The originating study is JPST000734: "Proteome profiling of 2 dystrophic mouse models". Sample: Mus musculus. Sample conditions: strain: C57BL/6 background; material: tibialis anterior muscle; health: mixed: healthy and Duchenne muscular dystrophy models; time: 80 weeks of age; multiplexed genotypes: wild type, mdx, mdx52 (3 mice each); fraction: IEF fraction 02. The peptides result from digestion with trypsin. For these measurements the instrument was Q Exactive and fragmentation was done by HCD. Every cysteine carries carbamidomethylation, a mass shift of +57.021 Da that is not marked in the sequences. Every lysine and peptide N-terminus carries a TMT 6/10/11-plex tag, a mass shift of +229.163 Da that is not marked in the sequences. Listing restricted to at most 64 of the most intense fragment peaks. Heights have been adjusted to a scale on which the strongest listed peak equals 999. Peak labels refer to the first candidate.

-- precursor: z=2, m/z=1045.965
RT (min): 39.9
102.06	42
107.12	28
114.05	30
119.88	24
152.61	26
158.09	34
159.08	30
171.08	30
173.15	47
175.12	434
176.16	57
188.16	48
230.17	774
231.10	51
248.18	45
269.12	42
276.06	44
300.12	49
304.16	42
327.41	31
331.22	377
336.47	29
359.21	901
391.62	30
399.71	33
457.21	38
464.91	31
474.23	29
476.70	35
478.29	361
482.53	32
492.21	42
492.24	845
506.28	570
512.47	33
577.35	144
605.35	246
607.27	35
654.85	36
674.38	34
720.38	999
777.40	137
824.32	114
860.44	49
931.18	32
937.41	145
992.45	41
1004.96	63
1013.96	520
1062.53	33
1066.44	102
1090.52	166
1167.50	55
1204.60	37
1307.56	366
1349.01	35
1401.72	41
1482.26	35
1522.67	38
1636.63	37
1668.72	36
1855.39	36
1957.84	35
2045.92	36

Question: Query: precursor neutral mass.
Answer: 2089.915 Da, the result of (m/z minus 1.00728) times 2.

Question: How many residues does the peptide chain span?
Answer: Peptide length = 16 residues.

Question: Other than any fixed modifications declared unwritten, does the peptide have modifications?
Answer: Yes, as follows: oxidation on M6.

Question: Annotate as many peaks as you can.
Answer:
175.12 y1 +R
304.16 y2 +E
492.24 y4 +ST
607.27 y5 +D
824.32 y7 +GC
937.41 y8 +L
1066.44 y9 +E
1167.50 y10 +T
359.21 b1 +E
506.28 b2 +F
605.35 b3 +V
720.38 b4 +D
777.40 b5 +G
158.09 y1-NH3
474.23 y4-H2O
1307.56 y12-CH4SO
860.44 b6-CH4SO
1090.52 b8-CH4SO
1668.72 b13-H2O
331.22 a1
478.29 a2
577.35 a3
1013.96 parent-CH4SO(2+)
231.10 internal TE
276.06 internal CD
102.06 Imm-E
230.17 whole tag

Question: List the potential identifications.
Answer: EFVDGM(+15.99)TELGCDSTER 0.99